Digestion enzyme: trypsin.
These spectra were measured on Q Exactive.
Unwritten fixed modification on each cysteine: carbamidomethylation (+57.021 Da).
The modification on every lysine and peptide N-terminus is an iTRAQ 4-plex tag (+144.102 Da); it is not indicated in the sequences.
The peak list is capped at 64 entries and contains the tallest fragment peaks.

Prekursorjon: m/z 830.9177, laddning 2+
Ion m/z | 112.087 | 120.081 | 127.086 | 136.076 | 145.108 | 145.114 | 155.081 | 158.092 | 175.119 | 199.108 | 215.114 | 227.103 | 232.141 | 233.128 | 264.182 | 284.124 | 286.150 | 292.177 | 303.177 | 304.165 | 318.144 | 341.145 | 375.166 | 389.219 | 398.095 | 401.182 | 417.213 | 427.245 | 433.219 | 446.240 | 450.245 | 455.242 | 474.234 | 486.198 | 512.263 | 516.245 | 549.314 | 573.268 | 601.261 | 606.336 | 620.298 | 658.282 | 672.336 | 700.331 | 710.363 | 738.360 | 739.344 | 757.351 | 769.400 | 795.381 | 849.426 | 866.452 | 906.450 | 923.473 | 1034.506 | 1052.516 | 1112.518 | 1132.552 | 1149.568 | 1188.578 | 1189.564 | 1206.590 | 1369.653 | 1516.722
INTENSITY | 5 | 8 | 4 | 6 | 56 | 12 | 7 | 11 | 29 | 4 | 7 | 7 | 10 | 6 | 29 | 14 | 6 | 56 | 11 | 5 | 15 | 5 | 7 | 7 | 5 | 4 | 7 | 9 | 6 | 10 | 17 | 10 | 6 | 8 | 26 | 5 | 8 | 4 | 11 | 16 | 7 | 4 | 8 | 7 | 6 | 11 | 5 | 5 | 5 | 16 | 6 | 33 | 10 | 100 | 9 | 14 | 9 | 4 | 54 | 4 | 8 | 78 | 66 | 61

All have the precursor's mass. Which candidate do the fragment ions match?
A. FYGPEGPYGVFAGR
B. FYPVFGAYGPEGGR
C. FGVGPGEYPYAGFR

A.

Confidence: 0.99
Peak annotations: 923.473 y9 | 1206.590 y12 | 1369.653 y13 | 145.108 tag ion | 292.177 b1 | 1149.568 y11 | 866.452 y8 | 264.182 a1 | 175.119 y1 | 512.263 b3 | 450.245 y4 | 795.381 b6 | 606.336 y6 | 318.144 int(YGP) | 284.124 int(GPE) | 1052.516 y10 | 303.177 y3 | 158.092 y1-NH3 | 601.261 int(PEGPYG) | 738.360 b5 | 455.242 b2 | 906.450 y9-NH3 | 232.141 y2 | 427.245 a2 | 1034.506 y10-H2O | 1112.518 b9 | 120.081 imm(F) | 1189.564 y12-NH3 | 549.314 y5 | 227.103 int(PE) | 417.213 int(PYGV) | 375.166 int(GPYG) | 215.114 y2-NH3 | 155.081 int(GP) | 849.426 y8-NH3 | 136.076 imm(Y) | 433.219 y4-NH3 | 710.363 a5 | 286.150 y3-NH3 | 341.145 int(GPEG) | 304.165 int(GVF) | 769.400 y7 | 112.087 imm(R-NH3) | 127.086 int(GP-CO) | 1132.552 y11-NH3 | 1188.578 y12-H2O | 199.108 int(PE-CO)